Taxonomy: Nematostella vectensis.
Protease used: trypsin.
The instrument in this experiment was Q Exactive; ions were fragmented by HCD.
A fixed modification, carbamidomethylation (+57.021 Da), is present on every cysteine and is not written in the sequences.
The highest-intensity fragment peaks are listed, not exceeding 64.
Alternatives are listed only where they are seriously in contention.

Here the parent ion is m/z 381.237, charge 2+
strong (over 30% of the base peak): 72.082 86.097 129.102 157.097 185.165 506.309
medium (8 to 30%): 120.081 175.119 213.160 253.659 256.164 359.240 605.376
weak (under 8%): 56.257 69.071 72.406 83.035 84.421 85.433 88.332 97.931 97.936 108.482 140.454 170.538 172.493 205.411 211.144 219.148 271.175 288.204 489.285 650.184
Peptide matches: {"GVVLAFR": "favoured, 70%"}
Observed mass: 760.459 Da
Fragment ions: imm(V) = 72.08, imm(L/I) = 86.10, imm(F) = 120.08, a2 = 129.10, b2 = 157.10, y1 = 175.12, int(VL-CO) = 185.17, int(VL) = 213.16, y4 2+ = 253.66, b3 = 256.16, y4-NH3 = 489.29, y4 = 506.31, y5 = 605.38